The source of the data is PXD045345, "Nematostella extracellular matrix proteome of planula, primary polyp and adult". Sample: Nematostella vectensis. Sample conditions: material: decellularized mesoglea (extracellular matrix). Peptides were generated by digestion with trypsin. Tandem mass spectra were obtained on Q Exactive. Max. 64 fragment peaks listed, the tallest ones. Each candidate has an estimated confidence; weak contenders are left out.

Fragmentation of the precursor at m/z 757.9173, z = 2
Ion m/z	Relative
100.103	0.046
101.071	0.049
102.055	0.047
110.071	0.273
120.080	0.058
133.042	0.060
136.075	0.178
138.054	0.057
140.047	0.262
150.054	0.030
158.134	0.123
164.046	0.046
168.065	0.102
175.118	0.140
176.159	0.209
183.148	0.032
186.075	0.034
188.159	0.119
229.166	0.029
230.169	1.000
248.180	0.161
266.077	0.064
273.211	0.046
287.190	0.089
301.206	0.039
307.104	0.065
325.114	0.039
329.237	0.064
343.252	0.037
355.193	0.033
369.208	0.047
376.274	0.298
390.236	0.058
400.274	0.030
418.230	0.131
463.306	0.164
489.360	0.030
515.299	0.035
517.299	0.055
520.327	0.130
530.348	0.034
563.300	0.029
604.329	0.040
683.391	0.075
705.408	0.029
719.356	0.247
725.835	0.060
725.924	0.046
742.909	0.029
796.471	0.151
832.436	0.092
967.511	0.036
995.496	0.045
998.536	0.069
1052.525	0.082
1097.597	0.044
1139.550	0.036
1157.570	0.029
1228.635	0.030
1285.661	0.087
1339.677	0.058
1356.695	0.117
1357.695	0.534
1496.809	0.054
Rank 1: DVLYIDIYGSK(tmt)
Conf.: firm
Other candidates: -
Formula: C68[13C]4H112N13[15N]O21; Calculated monoisotopic mass: 1513.8231 Da; Matched intensity: 40%; Bonds covered: 6 of 10; Protein: Bifunctional coenzyme A synthase (NEMVEDRAFT_v1g246895, A7SR85); Residues: 31-41; Organism: Nematostella vectensis; Order not shown by the fragments: D1-I5
Matched peaks: 376.274 [y1]; 463.306 [y2]; 520.327 [y3]; 683.391 [y4]; 796.471 [y5]; 604.329 [b5]; 719.356 [b6]; 832.436 [b7]; 995.496 [b8]; 1052.525 [b9]; 1139.550 [b10]; 967.511 [a8]; 390.236 [int(LYI)]; 136.075 [imm Y]; 230.169 [intact tag]